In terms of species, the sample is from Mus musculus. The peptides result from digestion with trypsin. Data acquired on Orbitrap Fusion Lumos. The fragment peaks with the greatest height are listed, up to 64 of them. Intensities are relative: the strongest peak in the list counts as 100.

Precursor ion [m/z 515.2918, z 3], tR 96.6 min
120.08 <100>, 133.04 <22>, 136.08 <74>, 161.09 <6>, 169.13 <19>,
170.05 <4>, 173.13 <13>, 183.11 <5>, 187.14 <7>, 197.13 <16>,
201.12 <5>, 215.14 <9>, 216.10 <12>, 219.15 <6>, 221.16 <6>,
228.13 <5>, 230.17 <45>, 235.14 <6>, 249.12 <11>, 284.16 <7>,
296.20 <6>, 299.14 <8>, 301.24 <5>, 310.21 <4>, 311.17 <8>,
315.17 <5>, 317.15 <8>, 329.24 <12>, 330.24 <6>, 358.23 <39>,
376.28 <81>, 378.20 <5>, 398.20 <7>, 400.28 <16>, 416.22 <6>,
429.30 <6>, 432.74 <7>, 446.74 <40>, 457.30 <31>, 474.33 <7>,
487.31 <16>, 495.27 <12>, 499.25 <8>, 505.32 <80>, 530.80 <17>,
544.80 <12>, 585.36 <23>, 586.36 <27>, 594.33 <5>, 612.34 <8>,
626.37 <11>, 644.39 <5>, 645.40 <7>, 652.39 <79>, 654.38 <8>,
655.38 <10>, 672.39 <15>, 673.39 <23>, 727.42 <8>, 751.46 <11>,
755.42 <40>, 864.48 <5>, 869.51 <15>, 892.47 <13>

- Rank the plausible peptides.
  TSQVTLYVFEK[+229.1629], confident

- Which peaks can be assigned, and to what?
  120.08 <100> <Imm-F>, 133.04 <22> <?>, 136.08 <74> <Imm-Y>, 161.09 <6> <a2>, 169.13 <19> <?>,
170.05 <4> <?>, 173.13 <13> <internal VT-CO>, 183.11 <5> <internal VT-H2O>, 187.14 <7> <internal TL-CO>, 197.13 <16> <internal TL-H2O>,
201.12 <5> <internal VT>, 215.14 <9> <internal TL>, 216.10 <12> <internal SQ>, 219.15 <6> <?>, 221.16 <6> <?>,
228.13 <5> <internal QV>, 230.17 <45> <cleaved tag>, 235.14 <6> <?>, 249.12 <11> <?>, 284.16 <7> <?>,
296.20 <6> <?>, 299.14 <8> <b3-H2O>, 301.24 <5> <?>, 310.21 <4> <?>, 311.17 <8> <?>,
315.17 <5> <internal SQV>, 317.15 <8> <b3>, 329.24 <12> <?>, 330.24 <6> <?>, 358.23 <39> <?>,
376.28 <81> <y1>, 378.20 <5> <internal TLY>, 398.20 <7> <b4-H2O>, 400.28 <16> <?>, 416.22 <6> <b4>,
429.30 <6> <?>, 432.74 <7> <?>, 446.74 <40> <?>, 457.30 <31> <?>, 474.33 <7> <?>,
487.31 <16> <y2-H2O>, 495.27 <12> <?>, 499.25 <8> <b5-H2O>, 505.32 <80> <y2>, 530.80 <17> <?>,
544.80 <12> <?>, 585.36 <23> <?>, 586.36 <27> <?>, 594.33 <5> <?>, 612.34 <8> <b6-H2O>,
626.37 <11> <?>, 644.39 <5> <?>, 645.40 <7> <?>, 652.39 <79> <y3>, 654.38 <8> <?>,
655.38 <10> <?>, 672.39 <15> <?>, 673.39 <23> <?>, 727.42 <8> <?>, 751.46 <11> <y4>,
755.42 <40> <?>, 864.48 <5> <a8>, 869.51 <15> <?>, 892.47 <13> <b8>

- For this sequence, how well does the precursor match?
  Taking 515.2905 as the calculated m/z, the error equals +2.5 ppm.

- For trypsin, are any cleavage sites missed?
  None present.